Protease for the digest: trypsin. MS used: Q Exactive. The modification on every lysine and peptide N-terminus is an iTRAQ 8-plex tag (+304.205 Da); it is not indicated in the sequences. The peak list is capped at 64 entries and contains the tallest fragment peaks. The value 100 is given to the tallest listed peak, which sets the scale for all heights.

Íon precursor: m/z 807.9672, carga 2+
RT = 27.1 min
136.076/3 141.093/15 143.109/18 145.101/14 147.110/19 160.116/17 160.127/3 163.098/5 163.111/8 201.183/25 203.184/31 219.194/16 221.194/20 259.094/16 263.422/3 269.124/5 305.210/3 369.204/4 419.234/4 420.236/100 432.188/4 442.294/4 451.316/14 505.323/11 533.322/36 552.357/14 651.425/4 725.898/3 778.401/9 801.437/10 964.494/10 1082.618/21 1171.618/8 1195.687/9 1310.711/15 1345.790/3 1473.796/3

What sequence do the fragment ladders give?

A neutral mass of 1613.920 Da follows from the precursor at m/z 807.9672 with charge 2+.

y series, read from the C-terminus, starting from water plus a proton (19.018):
y1 451.316: +432.298 = K(+304.21)
y2 552.357: +101.041 = T
y3 651.425: +99.068 = V
y? 1082.618: +431.193 = residues left unassigned
y? 1195.687: +113.069 = L/I
Mass difference, last y ion to MH+: 419.24 = D with the terminal +304.21

b-ion series, N-terminus onward, starting at 1.007 (a proton):
b1 420.236: +419.229 = D with the terminal +304.21
b2 533.322: +113.086 = L/I
b? 801.437: +268.115 = a gap consistent with H + M
b? 964.494: +163.057 = Y
Spacing between the final b ion and MH+ minus water: 632.42 = residues left unassigned

So far the sequence reads DL(268.115 Da)YVTK, with masses in place of the unread parts. L stands for leucine or isoleucine, which have the same mass.

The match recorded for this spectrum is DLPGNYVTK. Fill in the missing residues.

- PGN: calculated 268.117, observed 268.115
Calculated mass 1613.924 Da; observed 1613.920 Da.

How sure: 99%
Ions assigned: 136.076 [Imm-Y], 269.124 [int PGN], 305.210 [tag ion], 420.236 [b(1)], 432.188 [int PGNY], 451.316 [y(1)], 505.323 [a(2)], 533.322 [b(2)], 552.357 [y(2)], 651.425 [y(3)], 801.437 [b(5)], 964.494 [b(6)], 1082.618 [y(7)], 1195.687 [y(8)]